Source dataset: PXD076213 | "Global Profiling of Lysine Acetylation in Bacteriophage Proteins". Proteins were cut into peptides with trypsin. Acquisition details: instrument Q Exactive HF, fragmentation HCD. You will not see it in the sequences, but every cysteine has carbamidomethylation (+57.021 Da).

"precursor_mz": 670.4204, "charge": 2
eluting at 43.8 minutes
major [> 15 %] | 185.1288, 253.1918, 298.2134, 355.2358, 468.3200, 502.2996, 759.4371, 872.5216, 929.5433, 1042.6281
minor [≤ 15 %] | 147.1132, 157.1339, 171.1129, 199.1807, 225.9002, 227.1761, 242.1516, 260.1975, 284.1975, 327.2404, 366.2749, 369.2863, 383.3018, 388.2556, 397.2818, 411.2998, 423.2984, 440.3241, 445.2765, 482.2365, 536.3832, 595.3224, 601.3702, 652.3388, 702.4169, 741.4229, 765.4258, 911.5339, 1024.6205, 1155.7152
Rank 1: LAILGLGTVGGGALK
Chance of being right: 0.99
Mods: none | Chemical formula: C61H110N16O17 | Mass error: +2.1 ppm | Matched intensity: 92% | Bond coverage: 12 of 14
Peak assignments:
- 147.1132: y(1)
- 260.1975: y(2)
- 388.2556: y(4)
- 445.2765: y(5)
- 502.2996: y(6)
- 601.3702: y(7)
- 702.4169: y(8)
- 759.4371: y(9)
- 872.5216: y(10)
- 929.5433: y(11)
- 1042.6281: y(12)
- 1155.7152: y(13)
- 185.1288: b(2)
- 298.2134: b(3)
- 411.2998: b(4)
- 468.3200: b(5)
- 741.4229: y(9)-H2O
- 911.5339: y(11)-H2O
- 1024.6205: y(12)-H2O
- 157.1339: a(2)
- 383.3018: a(4)
- 440.3241: a(5)
- 171.1129: internal LG
- 199.1807: internal IL-CO
- 227.1761: internal IL
- 242.1516: internal GAL
- 284.1975: internal ILG
- 355.2358: internal AILG
- 397.2818: internal ILGL